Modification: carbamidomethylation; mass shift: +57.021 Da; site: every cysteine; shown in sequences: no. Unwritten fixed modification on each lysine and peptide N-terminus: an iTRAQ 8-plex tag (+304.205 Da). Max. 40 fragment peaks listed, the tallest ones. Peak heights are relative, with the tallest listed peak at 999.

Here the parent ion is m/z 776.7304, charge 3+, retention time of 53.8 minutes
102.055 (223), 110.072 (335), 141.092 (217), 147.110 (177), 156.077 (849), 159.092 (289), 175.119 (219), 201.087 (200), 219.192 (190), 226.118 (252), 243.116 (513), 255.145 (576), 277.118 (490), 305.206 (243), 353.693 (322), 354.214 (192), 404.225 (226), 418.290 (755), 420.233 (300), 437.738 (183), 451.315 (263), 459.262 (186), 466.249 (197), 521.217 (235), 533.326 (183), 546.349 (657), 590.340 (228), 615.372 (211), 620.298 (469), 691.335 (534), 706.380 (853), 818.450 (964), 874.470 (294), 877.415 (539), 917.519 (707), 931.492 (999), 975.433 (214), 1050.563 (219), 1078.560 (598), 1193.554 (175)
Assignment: DIGLDVFASTQWASETQR (99%)
Modifications: only the fixed ones
Molecular formula: C95[13C]7H158N27[15N]O34
Bonds covered: 11 of 17
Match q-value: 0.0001
Protein: Putative xanthine dehydrogenase-like (C7M84_017828, A0A3R7LTW6)
Position in protein: 1538-1555
Organism: Penaeus vannamei
Fragment assignments:
b5+ 818.450
b6+ 917.519
y7+ 877.415
y6+ 691.335
y5+ 620.298
b1+ 420.233
immonium W 159.092
b3+ 590.340
y3+ 404.225
immonium E 102.055
y1+ 175.119
b2+ 533.326
y10+ 1193.554

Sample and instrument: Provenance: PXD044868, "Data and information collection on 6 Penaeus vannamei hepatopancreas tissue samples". This sample is of Penaeus vannamei origin. Sample details: material: hepatopancreas; treatment: white spot syndrome virus infection; time: 12 h post infection. Proteolysis: trypsin. Source instrument: Q Exactive HF.